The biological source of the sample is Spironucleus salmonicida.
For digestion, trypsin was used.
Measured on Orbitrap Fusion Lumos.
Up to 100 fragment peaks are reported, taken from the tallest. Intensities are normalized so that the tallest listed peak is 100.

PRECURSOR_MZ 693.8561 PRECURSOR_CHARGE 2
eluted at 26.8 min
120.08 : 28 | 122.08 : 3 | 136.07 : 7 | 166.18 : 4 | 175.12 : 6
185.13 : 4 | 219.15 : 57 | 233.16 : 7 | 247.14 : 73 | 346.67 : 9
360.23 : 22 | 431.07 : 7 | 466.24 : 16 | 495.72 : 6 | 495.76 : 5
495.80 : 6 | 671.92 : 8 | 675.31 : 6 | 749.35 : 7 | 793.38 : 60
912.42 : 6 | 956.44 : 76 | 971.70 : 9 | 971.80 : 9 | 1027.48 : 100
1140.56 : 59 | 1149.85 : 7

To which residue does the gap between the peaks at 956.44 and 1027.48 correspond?
With a residue mass of 71.04, alanine (A) matches the gap of 71.04.

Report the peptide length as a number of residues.
Residues: 11.

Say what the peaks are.
175.12: y1, 466.24: y3, 346.67: y5²⁺, 793.38: y6, 956.44: y7, 1027.48: y8, 1140.56: y9, 247.14: b2, 360.23: b3, 675.31: y5-NH3, 219.15: a2, 185.13: internal LA, 120.08: imm(F), 136.07: imm(Y)

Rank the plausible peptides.
VFLAYTPEYQR - almost certain

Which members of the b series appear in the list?
b2 and b3.

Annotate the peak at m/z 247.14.
m/z 247.14, ion b2, the first 2 residues (VF), charge 1+.

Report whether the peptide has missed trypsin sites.
No site was missed.